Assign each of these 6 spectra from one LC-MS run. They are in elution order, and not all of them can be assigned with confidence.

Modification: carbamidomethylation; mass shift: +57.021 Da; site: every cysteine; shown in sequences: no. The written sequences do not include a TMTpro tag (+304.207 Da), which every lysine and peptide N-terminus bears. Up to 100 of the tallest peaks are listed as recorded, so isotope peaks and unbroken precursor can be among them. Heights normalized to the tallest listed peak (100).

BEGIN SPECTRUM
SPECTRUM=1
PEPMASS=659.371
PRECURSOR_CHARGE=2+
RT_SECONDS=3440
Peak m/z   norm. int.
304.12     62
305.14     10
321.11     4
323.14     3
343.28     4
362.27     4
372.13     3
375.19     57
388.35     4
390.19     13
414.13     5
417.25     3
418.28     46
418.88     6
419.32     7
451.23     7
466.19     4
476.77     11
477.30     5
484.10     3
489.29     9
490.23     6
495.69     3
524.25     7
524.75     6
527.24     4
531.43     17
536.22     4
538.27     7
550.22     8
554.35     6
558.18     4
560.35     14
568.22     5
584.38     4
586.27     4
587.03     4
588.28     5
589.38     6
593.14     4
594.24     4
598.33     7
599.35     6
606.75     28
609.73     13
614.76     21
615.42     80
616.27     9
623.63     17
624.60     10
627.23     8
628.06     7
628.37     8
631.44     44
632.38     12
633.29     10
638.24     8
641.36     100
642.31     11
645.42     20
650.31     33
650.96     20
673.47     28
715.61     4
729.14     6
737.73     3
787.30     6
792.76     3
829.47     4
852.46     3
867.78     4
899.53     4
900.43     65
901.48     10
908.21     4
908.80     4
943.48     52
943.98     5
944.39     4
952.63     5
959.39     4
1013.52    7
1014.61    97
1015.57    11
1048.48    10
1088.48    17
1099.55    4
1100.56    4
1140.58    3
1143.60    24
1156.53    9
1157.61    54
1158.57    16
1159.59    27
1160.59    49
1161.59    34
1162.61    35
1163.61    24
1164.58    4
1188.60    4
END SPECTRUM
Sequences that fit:
- IAALPEDER - 99%
Molecular formula: C51[13C]7H97N13[15N]2O19
Theoretical neutral mass: 1316.7261 Da
Explained intensity: 30%
Neutral mass: 1316.727 Da
Peak assignments: [(304.12, "y2"), (323.14, "y5^2"), (829.47, "y7"), (900.43, "y8"), (418.28, "b1"), (489.29, "b2"), (560.35, "b3"), (673.47, "b4"), (899.53, "b6"), (1014.61, "b7"), (1143.60, "b8"), (627.23, "y5-H2O"), (390.19, "a1"), (645.42, "a4 or y5"), (650.31, "parent-H2O^2"), (901.48, "y8 13C"), (1015.57, "b7 13C")]

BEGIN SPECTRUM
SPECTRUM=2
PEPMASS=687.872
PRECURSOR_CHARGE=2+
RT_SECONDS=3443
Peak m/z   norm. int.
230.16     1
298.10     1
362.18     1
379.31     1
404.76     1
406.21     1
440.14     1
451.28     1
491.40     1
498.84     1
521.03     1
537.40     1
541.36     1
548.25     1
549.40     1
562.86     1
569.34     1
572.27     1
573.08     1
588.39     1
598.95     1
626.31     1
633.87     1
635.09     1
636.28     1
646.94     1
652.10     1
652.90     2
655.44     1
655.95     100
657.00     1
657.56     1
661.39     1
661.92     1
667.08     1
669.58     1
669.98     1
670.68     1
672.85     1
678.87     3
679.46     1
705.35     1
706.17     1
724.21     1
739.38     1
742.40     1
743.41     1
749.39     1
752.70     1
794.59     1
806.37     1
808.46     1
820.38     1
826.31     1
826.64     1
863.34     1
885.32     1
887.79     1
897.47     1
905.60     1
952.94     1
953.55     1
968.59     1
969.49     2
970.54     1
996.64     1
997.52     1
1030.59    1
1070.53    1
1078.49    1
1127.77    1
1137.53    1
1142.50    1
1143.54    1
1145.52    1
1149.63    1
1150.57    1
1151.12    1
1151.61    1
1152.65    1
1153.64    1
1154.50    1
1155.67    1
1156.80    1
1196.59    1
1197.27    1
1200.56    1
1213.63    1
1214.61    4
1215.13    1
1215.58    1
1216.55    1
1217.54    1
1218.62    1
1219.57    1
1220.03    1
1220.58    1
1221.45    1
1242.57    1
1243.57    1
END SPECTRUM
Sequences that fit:
- TYGLSAVM(+15.99)GR - 60%
Neutral mass: 1373.729 Da
Peak assignments: [(678.87, "parent-H2O^2")]

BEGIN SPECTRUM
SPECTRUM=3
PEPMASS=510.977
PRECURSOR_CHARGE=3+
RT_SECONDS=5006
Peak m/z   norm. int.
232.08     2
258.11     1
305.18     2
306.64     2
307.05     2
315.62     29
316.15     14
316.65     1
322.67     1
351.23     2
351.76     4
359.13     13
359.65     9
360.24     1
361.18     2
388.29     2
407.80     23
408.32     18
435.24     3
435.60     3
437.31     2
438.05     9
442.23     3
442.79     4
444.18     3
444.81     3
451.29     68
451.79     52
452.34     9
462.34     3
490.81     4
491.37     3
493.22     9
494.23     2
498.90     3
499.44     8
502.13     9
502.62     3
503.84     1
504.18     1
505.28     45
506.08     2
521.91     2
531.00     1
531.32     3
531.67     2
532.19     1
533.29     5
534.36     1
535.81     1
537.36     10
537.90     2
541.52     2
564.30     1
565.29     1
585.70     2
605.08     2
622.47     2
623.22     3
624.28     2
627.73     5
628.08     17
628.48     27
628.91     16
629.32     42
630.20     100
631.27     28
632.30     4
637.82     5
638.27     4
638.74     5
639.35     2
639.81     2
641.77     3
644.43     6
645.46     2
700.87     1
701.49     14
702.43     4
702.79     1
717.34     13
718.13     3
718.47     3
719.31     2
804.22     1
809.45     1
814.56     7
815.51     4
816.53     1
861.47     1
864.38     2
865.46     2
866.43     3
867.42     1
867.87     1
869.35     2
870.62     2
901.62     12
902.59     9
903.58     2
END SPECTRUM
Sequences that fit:
- ILLGLSPATEGR - 99%
Molecular formula: C62[13C]7H120N16[15N]2O20
Theoretical neutral mass: 1529.9102 Da
Explained intensity: 46%
Neutral mass: 1529.909 Da
Peak assignments: [(462.34, "y4"), (533.29, "y5"), (630.20, "y6"), (315.62, "y6^2"), (717.34, "y7"), (359.13, "y7^2"), (531.32, "b2"), (644.43, "b3"), (701.49, "b4"), (814.56, "b5"), (901.62, "b6"), (451.29, "b6^2"), (505.28, "parent-H2O^3"), (534.36, "y5 13C"), (631.27, "y6 13C"), (645.46, "b3 13C"), (702.43, "b4 13C"), (815.51, "b5 13C")]

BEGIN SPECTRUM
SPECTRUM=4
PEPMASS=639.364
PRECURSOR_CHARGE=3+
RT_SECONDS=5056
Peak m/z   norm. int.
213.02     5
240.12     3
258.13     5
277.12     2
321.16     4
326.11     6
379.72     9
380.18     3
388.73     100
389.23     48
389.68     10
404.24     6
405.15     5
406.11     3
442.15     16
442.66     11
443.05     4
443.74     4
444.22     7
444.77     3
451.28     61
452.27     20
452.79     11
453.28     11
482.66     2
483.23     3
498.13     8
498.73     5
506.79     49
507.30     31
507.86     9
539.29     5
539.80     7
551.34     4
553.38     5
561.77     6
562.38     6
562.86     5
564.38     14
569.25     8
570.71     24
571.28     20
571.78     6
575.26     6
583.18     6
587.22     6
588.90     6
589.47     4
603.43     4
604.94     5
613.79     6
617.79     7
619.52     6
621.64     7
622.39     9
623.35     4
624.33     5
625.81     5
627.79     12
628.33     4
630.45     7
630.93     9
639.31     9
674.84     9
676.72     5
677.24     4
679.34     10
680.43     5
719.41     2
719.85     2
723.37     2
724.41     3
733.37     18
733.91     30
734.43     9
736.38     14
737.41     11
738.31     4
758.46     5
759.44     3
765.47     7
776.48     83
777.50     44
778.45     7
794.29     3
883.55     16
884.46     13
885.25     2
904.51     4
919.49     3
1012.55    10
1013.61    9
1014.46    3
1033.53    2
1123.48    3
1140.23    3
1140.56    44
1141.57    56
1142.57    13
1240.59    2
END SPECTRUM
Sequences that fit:
- VFANFEQPDLK - 99%
Molecular formula: C77[13C]14H140N16[15N]4O24
Theoretical neutral mass: 1915.0700 Da
Explained intensity: 50%
Neutral mass: 1915.070 Da
Peak assignments: [(451.28, "y1"), (564.38, "y2"), (679.34, "y3"), (776.48, "y4"), (388.73, "y4^2"), (904.51, "y5"), (452.79, "y5^2"), (1033.53, "y6"), (404.24, "b1"), (551.34, "b2"), (622.39, "b3"), (736.38, "b4"), (883.55, "b5"), (442.15, "b5^2"), (1012.55, "b6"), (506.79, "b6^2"), (1140.56, "b7"), (570.71, "b7^2"), (733.37, "b10^2"), (758.46, "y4-H2O"), (719.41, "b4-NH3"), (674.84, "y9-NH3^2 or y9-H2O^2"), (452.27, "y1 13C"), (623.35, "b3 13C"), (680.43, "y3 13C"), (777.50, "y4 13C")]

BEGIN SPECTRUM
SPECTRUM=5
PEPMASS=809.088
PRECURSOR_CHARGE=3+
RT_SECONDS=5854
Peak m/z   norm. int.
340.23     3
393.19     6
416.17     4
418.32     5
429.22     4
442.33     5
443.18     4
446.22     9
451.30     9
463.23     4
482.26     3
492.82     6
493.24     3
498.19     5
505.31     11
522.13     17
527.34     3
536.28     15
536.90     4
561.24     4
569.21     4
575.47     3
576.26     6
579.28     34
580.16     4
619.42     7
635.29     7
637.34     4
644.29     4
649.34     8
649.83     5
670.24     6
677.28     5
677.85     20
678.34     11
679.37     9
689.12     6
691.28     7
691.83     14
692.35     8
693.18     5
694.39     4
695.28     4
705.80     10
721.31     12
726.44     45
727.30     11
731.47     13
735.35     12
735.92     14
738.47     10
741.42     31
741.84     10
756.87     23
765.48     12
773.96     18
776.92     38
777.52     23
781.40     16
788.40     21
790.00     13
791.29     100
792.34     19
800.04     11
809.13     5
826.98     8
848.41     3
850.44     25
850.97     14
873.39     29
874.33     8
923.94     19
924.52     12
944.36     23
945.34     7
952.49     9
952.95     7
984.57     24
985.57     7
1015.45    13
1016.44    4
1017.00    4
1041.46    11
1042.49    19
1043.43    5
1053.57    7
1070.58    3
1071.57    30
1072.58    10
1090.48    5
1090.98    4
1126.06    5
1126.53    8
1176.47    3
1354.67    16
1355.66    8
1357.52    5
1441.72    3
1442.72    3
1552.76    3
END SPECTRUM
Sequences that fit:
- LSPEGPVSPELAAFFGEM(+15.99)AR - 99%
Molecular formula: C103[13C]7H170N24[15N]2O33S
Theoretical neutral mass: 2424.2320 Da
Explained intensity: 49%
Neutral mass: 2424.242 Da
Peak assignments: [(393.19, "y3"), (522.13, "y4"), (579.28, "y5"), (726.44, "y6"), (873.39, "y7"), (944.36, "y8"), (1015.45, "y9"), (1354.67, "y12"), (677.85, "y12^2"), (1441.72, "y13"), (721.31, "y13^2"), (418.32, "b1"), (505.31, "b2"), (731.47, "b4"), (788.40, "b5"), (984.57, "b7"), (1071.57, "b8"), (536.28, "b8^2"), (649.34, "b10^2"), (705.80, "b11^2"), (741.42, "b12^2"), (1552.76, "b13"), (776.92, "b13^2"), (850.44, "b14^2"), (923.94, "b15^2"), (1017.00, "b17^2"), (1126.53, "b19^2"), (561.24, "y5-H2O"), (1053.57, "b8-H2O"), (580.16, "y5 13C"), (727.30, "y6 13C"), (874.33, "y7 13C"), (945.34, "y8 13C"), (985.57, "b7 13C"), (1016.44, "y9 13C"), (1072.58, "b8 13C"), (1355.66, "y12 13C"), (1442.72, "y13 13C")]

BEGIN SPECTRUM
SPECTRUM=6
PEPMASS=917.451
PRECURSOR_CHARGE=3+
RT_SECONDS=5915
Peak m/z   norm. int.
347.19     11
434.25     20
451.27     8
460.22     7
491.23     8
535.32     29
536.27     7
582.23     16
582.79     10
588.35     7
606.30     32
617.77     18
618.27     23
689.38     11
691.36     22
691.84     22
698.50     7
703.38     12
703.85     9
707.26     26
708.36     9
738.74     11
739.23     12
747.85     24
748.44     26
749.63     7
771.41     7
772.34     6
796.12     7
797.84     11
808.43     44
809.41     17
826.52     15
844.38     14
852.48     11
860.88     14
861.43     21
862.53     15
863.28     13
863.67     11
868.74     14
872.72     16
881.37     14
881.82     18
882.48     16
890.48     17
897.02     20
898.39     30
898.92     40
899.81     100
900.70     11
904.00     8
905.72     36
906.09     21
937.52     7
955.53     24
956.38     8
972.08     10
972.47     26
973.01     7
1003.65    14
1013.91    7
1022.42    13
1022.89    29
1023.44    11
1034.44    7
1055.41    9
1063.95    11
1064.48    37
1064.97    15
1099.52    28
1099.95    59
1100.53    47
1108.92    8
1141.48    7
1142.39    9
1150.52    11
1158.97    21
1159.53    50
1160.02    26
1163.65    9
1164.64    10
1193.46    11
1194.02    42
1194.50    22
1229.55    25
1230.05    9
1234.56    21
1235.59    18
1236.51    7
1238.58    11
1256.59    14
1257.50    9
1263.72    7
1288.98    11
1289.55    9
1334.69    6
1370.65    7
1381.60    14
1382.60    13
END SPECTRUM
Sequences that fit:
- TLDDLGDEAFIDDAFTTATSATR - 99%
Molecular formula: C112[13C]7H185N27[15N]2O45
Theoretical neutral mass: 2749.3255 Da
Explained intensity: 29%
Neutral mass: 2749.331 Da
Peak assignments: [(347.19, "y3"), (434.25, "y4"), (535.32, "y5"), (606.30, "y6"), (707.26, "y7"), (808.43, "y8"), (955.53, "y9"), (1141.48, "y11"), (1256.59, "y12"), (1034.44, "b7"), (1163.65, "b8"), (1234.56, "b9"), (1381.60, "b10"), (747.85, "b11^2"), (898.92, "b14^2"), (972.08, "b15^2"), (1022.42, "b16^2"), (1159.53, "b19^2"), (588.35, "y6-H2O"), (689.38, "y7-H2O"), (937.52, "y9-H2O"), (1238.58, "b21^2 or y12-H2O"), (536.27, "y5 13C"), (708.36, "y7 13C"), (809.41, "y8 13C"), (956.38, "y9 13C"), (1235.59, "b9 13C"), (1257.50, "y12 13C"), (1382.60, "b10 13C")]

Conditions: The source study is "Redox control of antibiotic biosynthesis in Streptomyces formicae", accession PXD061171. Species: Streptomyces formicae. Experimental condition: material: whole-cell biomass; medium: SFM agar; time: 5 days growth. The peptides result from digestion with trypsin. Note that the data were acquired on Orbitrap Eclipse with CID fragmentation. Fragments were measured at unit resolution, so match them within 0.5 m/z.